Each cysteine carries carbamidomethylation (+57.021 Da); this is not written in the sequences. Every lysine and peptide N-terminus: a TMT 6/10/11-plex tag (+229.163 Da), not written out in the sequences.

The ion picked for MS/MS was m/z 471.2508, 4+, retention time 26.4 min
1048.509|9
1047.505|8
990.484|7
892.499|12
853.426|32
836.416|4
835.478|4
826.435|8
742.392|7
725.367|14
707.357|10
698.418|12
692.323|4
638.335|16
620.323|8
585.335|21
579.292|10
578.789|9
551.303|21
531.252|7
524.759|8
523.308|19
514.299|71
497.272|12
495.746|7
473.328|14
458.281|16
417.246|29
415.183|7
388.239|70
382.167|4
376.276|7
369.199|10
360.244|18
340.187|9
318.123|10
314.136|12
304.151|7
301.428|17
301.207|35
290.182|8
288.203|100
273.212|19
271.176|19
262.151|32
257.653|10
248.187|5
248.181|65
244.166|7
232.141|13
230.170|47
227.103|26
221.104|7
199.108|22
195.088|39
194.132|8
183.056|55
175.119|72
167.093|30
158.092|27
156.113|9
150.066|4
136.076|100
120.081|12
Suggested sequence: ASYSSQHGHLAPELR
Certainty: very high, 99%
PTMs: only the fixed ones
Mass error: +2.4 ppm
Matched intensity: 71%
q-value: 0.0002
Protein: Catenin delta-2 (Ctnnd2, O35927)
Protein positions: 394-408
Observed mass: 1880.974 Da
Peak annotations: 288.203 y2 | 136.076 immonium Y | 175.119 y1 | 514.299 y4 | 388.239 b2 | 230.170 tag ion | 195.088 internal HG | 301.207 b1 | 853.426 b6 | 167.093 internal HG-CO | 417.246 y3 | 158.092 y1-NH3 | 227.103 internal PE | 199.108 internal PE-CO | 551.303 b3 | 585.335 y5 | 523.308 a3 | 273.212 a1 | 271.176 y2-NH3 | 360.244 a2 | 638.335 b4 | 725.367 b5 | 497.272 y4-NH3 | 698.418 y6 | 892.499 y8 | 257.653 y4²⁺ | 707.357 b5-H2O | 340.187 internal PEL | 1048.509 b8+i | 620.323 b4-H2O | 1047.505 b8 | 495.746 b7²⁺ | 990.484 b7 | 835.478 y7

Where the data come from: organism=Mus musculus. Experimental condition: run type: fraction series; material: hippocampus; time: 12 months of age; extract: RIPA-insoluble fraction (8 M urea, 2% SDS); tmt mix: wild type and N40K transgenic; fraction: 35. Proteolysis: trypsin. Data were collected with HCD fragmentation on Q Exactive HF.